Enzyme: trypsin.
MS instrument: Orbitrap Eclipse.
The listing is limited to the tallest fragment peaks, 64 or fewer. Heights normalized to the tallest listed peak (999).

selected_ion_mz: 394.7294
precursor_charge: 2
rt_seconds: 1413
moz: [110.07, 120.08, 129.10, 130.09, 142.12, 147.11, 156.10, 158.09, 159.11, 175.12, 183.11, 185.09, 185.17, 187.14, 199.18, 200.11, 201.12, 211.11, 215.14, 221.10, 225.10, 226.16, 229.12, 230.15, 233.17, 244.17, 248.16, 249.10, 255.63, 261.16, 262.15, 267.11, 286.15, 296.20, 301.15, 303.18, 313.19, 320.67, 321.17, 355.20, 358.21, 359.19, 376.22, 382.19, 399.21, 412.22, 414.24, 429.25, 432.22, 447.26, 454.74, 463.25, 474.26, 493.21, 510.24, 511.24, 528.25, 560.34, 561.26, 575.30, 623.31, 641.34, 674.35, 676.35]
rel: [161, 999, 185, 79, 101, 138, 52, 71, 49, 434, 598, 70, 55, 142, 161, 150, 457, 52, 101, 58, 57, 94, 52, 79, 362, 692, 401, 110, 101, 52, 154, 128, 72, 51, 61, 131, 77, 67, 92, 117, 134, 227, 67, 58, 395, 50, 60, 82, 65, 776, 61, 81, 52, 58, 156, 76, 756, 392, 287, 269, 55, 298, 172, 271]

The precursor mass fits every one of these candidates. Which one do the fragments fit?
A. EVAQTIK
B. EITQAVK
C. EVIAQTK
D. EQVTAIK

Choose C, EVIAQTK.

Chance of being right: 0.99
Fragment assignments:
129.10 → y1-H2O
130.09 → y1-NH3
147.11 → y1
201.12 → a2
211.11 → b2-H2O
229.12 → b2
230.15 → y2-H2O
248.16 → y2
301.15 → internal AQT
313.19 → internal IAQ
358.21 → y3-H2O
359.19 → y3-NH3
376.22 → y3
429.25 → y4-H2O
447.26 → y4
560.34 → y5